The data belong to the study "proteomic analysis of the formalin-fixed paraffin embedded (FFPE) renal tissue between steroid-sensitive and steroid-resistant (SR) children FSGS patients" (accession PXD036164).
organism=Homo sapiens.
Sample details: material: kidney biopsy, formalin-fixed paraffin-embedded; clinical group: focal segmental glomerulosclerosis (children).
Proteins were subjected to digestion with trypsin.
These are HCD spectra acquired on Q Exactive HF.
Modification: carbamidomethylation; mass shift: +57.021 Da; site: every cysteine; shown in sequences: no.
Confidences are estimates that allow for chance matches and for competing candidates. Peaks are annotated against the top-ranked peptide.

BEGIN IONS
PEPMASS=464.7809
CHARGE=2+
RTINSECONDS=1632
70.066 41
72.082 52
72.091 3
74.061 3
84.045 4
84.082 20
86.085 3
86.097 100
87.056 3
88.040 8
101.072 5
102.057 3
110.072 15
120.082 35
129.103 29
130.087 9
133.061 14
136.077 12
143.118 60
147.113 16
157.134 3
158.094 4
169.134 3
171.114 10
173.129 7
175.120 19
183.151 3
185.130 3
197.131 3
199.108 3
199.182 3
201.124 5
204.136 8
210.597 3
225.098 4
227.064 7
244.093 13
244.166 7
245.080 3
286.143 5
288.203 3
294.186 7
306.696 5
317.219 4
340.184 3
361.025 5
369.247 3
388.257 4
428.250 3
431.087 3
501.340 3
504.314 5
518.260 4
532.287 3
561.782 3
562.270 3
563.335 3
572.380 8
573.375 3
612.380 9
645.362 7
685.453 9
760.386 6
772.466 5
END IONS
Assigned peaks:
86.097,immonium L/I
129.103,y1-H2O
84.082,immonium K-NH3
147.113,y1
244.093,b2
130.087,y1-NH3
572.380,y6
204.136,y2
88.040,a1
227.064,b2-NH3
101.072,immonium Q
317.219,y3
388.257,y4
84.045,immonium Q-NH3
501.340,y5
Assignment: DQLALAIGK [99%]
Mods: none; Molecular formula: C41H73N11O13; Monoisotopic mass: 927.5389 Da; Explained intensity: 36%; Protein match: Elongation factor Ts, mitochondrial (TSFM, P43897); Organism: Homo sapiens; Precursor neutral mass: 927.547 Da; Residues the ladder does not order: D1-Q2